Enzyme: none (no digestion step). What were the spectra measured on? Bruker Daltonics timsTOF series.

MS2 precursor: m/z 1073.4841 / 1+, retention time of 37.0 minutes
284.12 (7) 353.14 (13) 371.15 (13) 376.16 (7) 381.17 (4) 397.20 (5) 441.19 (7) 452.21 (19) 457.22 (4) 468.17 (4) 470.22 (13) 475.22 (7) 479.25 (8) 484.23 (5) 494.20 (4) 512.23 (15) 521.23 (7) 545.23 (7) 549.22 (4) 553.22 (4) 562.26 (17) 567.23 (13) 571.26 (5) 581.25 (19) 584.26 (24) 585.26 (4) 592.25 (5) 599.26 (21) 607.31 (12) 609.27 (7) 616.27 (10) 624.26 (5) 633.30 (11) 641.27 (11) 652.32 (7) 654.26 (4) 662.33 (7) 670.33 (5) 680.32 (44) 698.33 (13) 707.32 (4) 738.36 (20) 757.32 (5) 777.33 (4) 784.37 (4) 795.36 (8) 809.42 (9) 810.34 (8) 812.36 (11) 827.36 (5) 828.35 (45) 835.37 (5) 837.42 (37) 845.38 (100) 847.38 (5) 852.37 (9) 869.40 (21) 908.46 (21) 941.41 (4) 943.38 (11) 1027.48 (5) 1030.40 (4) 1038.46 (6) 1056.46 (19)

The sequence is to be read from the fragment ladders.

The precursor ion (m/z 1073.4841, charge 1+) has a neutral mass of 1072.477 Da.

From a start of water plus a proton (19.018), the y ions read from the C-terminal end:
y ion 376.16: +357.14 = a stretch of undetermined residues
y ion 475.22: +99.06 = V
y ion 562.26: +87.04 = S
y ion 633.30: +71.04 = A
y ion 845.38: +212.08 = perhaps D + P (order unknown)
From the final y ion to the whole peptide (MH+): 228.10 = perhaps D + L/I, or E + V, or M + P, or N + N (order unknown)

b series, N-terminal residue first, counted from a proton (1.007):
b ion 441.19: +440.18 = a stretch of undetermined residues
b ion 512.23: +71.04 = A
b ion 599.26: +87.03 = S
b ion 698.33: +99.07 = V
b ion 812.36: +114.03 = N
b ion 869.40: +57.04 = G
Last b ion to whole peptide (MH+, less water): 186.07 = W

Partial sequence: <gap 228.10><gap 212.08>ASVNGW.

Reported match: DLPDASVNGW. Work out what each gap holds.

DL weighs 228.111, for the gap of 228.10.
PD weighs 212.080, for the gap of 212.08.
Total: 1072.483 Da calculated, 1072.477 Da from the precursor.

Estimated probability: 0.99
Identified fragments: 376.16 -> y3, 475.22 -> y4, 562.26 -> y5, 633.30 -> y6, 845.38 -> y8, 441.19 -> b4, 512.23 -> b5, 599.26 -> b6, 698.33 -> b7, 812.36 -> b8, 869.40 -> b9, 457.22 -> y4-H2O, 545.23 -> y5-NH3, 616.27 -> y6-NH3, 827.36 -> y8-H2O, 828.35 -> y8-NH3, 941.41 -> y9-NH3, 581.25 -> b6-H2O, 680.32 -> b7-H2O, 795.36 -> b8-NH3, 852.37 -> b9-NH3, 484.23 -> a5, 571.26 -> a6, 670.33 -> a7, 784.37 -> a8, 1056.46 -> precursor-NH3, 371.15 -> PDAS internal, 397.20 -> LPDA internal, 470.22 -> PDASV internal, 584.26 -> PDASVN internal, 585.26 -> PDASVN internal isotope